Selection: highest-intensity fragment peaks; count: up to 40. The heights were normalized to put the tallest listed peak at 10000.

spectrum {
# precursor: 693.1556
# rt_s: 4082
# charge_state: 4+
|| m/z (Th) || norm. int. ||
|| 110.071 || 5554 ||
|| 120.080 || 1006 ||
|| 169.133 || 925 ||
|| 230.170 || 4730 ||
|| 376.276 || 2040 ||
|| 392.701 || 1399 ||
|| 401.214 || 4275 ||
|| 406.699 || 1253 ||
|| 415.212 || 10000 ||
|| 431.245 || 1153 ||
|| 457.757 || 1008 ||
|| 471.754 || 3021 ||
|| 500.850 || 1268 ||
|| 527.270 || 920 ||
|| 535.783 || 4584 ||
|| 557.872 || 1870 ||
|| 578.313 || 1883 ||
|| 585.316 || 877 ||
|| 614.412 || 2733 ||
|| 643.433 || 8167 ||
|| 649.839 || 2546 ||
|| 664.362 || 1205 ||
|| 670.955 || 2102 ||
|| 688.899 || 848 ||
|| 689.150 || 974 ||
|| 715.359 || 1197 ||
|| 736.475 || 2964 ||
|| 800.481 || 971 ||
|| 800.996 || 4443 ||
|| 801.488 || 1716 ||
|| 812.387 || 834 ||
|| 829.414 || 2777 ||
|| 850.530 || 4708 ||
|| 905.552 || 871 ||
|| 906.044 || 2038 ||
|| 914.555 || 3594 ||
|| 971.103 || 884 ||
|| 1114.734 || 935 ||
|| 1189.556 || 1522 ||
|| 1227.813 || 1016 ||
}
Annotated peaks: H immonium 110.071, F immonium 120.080, tag ion 230.170, y1 376.276, b5-NH3++ 406.699, b5++ 415.212, b2 431.245, b6++ 471.754, y5++ 500.850, b7-NH3++ 527.270, b7++ 535.783, y6++ 557.872, b3 578.313, b8++ 585.316, y7++ 614.412, y4 643.433, b9++ 649.839, y8++ 670.955, parent-NH3++++ 688.899, parent-NH3++++ isotope 689.150, b10++ 715.359, y9++ 736.475, y10++ 800.996, b5-NH3 812.387, b5 829.414, y11++ 850.530, y12-H2O++ 905.552, y12-NH3++ 906.044, y12++ 914.555, y13++ 971.103, y6 1114.734, y7 1227.813
Likeliest peptide: [TMT6plex]-SNFNHLQVEMILNK[TMT6plex]PGLK[TMT6plex]
Est. probability: 0.99
Chemical formula: C117[13C]12H212N29[15N]3O32S; Precursor mass error: -1.7 ppm; Share of listed intensity explained: 87%; Backbone bonds with an ion: 13 of 17; Protein match: Aldo-keto reductase family 1 member B1 (AKR1B1, P15121); Residues: 160-177; Taxon: Homo sapiens; Order not shown by the fragments: S1-N2, N4-H5, P15-L17

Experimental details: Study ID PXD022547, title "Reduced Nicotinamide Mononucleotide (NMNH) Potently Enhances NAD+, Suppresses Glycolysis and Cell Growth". Sample species: Homo sapiens. Experimental condition: material: cultured cells. The enzyme used for digestion was trypsin. Mass spectrometer: Orbitrap Fusion Lumos. Fragmentation method: HCD.